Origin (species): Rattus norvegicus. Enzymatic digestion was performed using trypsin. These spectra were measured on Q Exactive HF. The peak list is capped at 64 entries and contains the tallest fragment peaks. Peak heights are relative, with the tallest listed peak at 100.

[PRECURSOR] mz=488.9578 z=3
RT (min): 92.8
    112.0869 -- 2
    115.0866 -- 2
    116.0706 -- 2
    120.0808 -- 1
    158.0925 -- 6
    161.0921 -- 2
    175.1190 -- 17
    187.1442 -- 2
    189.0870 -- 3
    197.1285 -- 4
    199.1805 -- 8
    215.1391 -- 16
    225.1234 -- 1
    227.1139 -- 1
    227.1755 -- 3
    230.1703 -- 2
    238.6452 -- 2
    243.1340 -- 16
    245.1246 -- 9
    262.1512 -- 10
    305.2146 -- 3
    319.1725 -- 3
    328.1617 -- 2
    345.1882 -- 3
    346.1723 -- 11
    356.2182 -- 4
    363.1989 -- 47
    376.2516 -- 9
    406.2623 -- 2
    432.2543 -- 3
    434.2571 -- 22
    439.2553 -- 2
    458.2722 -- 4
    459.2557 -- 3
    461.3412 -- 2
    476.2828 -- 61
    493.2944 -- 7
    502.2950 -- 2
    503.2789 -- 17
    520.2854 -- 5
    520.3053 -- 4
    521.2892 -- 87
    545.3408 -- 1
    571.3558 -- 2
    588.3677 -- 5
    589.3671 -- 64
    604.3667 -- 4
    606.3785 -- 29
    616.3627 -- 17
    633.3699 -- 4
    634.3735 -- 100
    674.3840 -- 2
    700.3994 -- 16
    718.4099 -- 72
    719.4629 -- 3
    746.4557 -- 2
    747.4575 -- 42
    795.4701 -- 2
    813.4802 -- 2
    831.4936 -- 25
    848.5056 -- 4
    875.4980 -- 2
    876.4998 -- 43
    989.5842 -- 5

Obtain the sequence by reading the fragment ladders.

Precursor record: m/z 488.9578 | charge 3+ | neutral mass 1463.852 Da.

y series, read from the C-terminus, starting from water plus a proton (19.018):
y1 175.1190: +156.1012 = R
y2 262.1512: +87.0322 = S
y3 363.1989: +101.0477 = T
y4 476.2828: +113.0839 = L/I
y5 589.3671: +113.0843 = L/I
y6 718.4099: +129.0428 = E
y7 831.4936: +113.0837 = L/I
End of the y ladder to MH+: 633.37 = a gap, left open

The b series is read from the N-terminus and starts from a proton (1.007):
b1 434.2571: +433.2498 = E with the terminal +304.21
b2 521.2892: +87.0321 = S
b3 634.3735: +113.0843 = L/I
b4 747.4575: +113.0840 = L/I
b5 876.4998: +129.0423 = E
b6 989.5842: +113.0844 = L/I

Result: [TMTpro]-ESILELITSR, 1463.852 Da (calculated). Telling L from I takes more than these masses.

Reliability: firm, 99%
Labelled peaks: b3 at 634.3735; b2 at 521.2892; y6 at 718.4099; y5 at 589.3671; y4 at 476.2828; y3 at 363.1989; b5 at 876.4998; b4 at 747.4575; a3 at 606.3785; y7 at 831.4936; b1 at 434.2571; b2-H2O at 503.2789; y1 at 175.1190; b3-H2O at 616.3627; internal LE at 243.1340; y6-H2O at 700.3994; internal IT at 215.1391; y3-NH3 at 346.1723; y2 at 262.1512; y2-NH3 at 245.1246; internal IL-CO at 199.1805; a2 at 493.2944; y1-NH3 at 158.0925; b6 at 989.5842; a5 at 848.5056; y4-H2O at 458.2722; internal ILE at 356.2182; internal IT-H2O at 197.1285; internal IL at 227.1755; internal TS at 189.0870; a4 at 719.4629; whole tag at 305.2146; y4-NH3 at 459.2557; y3-H2O at 345.1882; a1 at 406.2623; y5-H2O at 571.3558; y7-H2O at 813.4802; internal IT-CO at 187.1442; immonium R-NH3 at 112.0869; y4++ at 238.6452; internal TS-CO at 161.0921; internal LE-H2O at 225.1234